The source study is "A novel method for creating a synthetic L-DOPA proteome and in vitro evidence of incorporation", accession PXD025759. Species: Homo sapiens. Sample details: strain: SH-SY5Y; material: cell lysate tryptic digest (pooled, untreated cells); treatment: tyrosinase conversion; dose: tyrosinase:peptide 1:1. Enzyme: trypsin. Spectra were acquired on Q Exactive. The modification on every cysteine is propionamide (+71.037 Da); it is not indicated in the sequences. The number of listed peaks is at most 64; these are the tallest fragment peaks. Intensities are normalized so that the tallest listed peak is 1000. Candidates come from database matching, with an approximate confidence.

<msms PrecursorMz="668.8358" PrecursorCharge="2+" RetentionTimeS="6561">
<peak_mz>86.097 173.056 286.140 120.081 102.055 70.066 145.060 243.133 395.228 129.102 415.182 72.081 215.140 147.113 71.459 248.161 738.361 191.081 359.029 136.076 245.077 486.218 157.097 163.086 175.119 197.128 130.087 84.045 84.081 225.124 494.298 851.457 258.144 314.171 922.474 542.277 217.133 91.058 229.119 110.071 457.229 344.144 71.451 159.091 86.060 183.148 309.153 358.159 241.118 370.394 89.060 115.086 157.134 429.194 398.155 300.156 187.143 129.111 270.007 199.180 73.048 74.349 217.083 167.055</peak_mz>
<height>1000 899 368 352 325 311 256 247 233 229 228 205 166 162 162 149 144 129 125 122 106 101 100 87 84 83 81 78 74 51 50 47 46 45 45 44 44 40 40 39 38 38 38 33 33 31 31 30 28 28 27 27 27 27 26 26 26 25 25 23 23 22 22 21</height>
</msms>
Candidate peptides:
1) [+43.0058]-ELEALDEVFTK, 0.90
Elemental formula: C59H93N13O22
Calculated monoisotopic mass: 1335.6558 Da
Precursor mass error: +0.9 ppm
Bonds covered: 9 of 10
Protein's organism: Homo sapiens
Stretches of unproven order: D6-E7
Peak identities:
72.081 imm(V)
84.045 imm(E-H2O)
84.081 imm(K-NH3)
86.097 imm(L/I)
102.055 imm(E)
120.081 imm(F)
129.102 y1-H2O
130.087 y1-NH3
145.060 a1
147.113 y1
173.056 b1
215.140 internal-LE-CO
217.083 internal-DE-CO
225.124 internal-LE-H2O
229.119 internal-LD
243.133 internal-LE
245.077 internal-DE
248.161 y2
258.144 a2
286.140 b2
300.156 internal-ALD
314.171 internal-LEA
344.144 internal-DEV
358.159 internal-LDE
395.228 y3
415.182 b3
457.229 internal-LDEV
486.218 b4
494.298 y4
738.361 y6
851.457 y7
922.474 y8